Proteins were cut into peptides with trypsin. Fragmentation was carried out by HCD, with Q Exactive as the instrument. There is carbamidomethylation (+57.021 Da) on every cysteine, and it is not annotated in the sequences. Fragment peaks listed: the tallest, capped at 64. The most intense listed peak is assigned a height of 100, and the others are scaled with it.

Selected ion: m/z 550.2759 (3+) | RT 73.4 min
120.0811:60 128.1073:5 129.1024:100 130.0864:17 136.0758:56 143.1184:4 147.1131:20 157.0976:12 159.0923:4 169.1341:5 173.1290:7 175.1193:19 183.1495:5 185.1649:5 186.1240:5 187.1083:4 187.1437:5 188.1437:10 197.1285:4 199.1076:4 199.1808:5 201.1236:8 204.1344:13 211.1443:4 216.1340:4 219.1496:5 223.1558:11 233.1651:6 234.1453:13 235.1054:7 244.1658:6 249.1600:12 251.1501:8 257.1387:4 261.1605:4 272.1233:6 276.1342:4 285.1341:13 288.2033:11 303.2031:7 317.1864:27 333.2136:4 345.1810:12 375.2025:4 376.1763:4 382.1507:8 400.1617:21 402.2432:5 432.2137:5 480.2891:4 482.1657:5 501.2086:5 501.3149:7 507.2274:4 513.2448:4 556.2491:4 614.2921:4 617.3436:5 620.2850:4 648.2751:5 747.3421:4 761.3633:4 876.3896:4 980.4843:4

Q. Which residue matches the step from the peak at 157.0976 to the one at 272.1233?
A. The residue mass of aspartate (D) is 115.0269, which matches the gap of 115.0257.

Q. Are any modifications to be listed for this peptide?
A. No reportable modification.

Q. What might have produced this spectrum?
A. GVDFHIFTDHFVSK (prob. 0.99)

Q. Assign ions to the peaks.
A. 120.0811 -> imm. F, 129.1024 -> a2, 130.0864 -> y1-NH3, 147.1131 -> y1, 157.0976 -> b2, 216.1340 -> y2-H2O, 234.1453 -> y2, 272.1233 -> b3, 333.2136 -> y3, 400.1617 -> int. DFH, 501.2086 -> int. FTDH, 513.2448 -> int. DFHI, 556.2491 -> b5, 617.3436 -> y5, 980.4843 -> y8